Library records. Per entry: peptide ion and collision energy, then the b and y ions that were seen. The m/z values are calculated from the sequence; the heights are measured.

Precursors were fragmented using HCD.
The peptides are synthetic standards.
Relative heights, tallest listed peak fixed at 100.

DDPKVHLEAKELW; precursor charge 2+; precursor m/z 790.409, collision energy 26
205.097 5 y1+
231.061 1 b2+
318.181 7 y2+
328.114 1 b3+
447.224 1 y3+
456.209 2 b4+
467.735 1 b8++
503.254 1 b9++
513.274 1 y8++
555.277 7 b5+
562.809 1 y9++
567.301 4 b10++
575.319 2 y4+
626.856 1 y10++
631.822 12 b11++
646.356 4 y5+
675.382 100 y11++
688.364 36 b12++
692.336 3 b6+
732.896 6 y12++
775.398 3 y6+
805.420 2 b7+
888.483 3 y7+
934.463 2 b8+
1005.500 2 b9+
1025.542 8 y8+
1124.610 3 y9+
1133.595 2 b10+
1252.705 1 y10+
1262.638 1 b11+
1375.722 1 b12+

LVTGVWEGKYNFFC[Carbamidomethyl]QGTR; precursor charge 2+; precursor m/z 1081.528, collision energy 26
175.119 6 y1+
213.160 6 b2+
314.207 3 b3+
333.188 12 y3+
371.229 22 b4+
461.247 13 y4+
470.297 31 b5+
621.277 15 y5+
656.377 23 b6+
768.346 18 y6+
785.419 30 b7+
842.441 12 b8+
846.883 60 y13++
896.417 13 y14++
915.414 22 y7+
915.438 22 b15++
924.928 36 y15++
970.536 14 b9+
975.452 100 y16++
1024.986 11 y17++
1029.457 35 y8+
1133.599 21 b10+
1192.520 55 y9+
1247.642 6 b11+
1320.615 8 y10+
1377.637 71 y11+
1506.679 28 y12+
1541.779 4 b13+
1692.759 23 y13+

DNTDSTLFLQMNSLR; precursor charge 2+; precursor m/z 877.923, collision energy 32
175.119 12 y1+
230.077 21 b2+
288.203 5 y2+
331.125 9 b3+
375.235 8 y3+
446.152 7 b4+
489.278 12 y4+
620.318 26 y5+
748.377 48 y6+
861.461 62 y7+
1008.530 100 y8+
1121.614 44 y9+
1222.661 23 y10+
1309.693 23 y11+
1424.720 17 y12+
1525.768 4 y13+

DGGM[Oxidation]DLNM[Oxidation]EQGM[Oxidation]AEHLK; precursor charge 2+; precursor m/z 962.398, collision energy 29
147.113 30 y1+
230.077 44 b3+
260.197 38 y2+
377.113 63 b4+
397.256 88 y3+
492.139 100 b5+
526.298 35 y4+
597.336 64 y5+
605.224 38 b6+
660.290 22 y11++
716.832 28 y12++
801.392 91 y7+
904.884 28 y16++
1058.494 47 y9+
1205.529 29 y10+
1319.572 67 y11+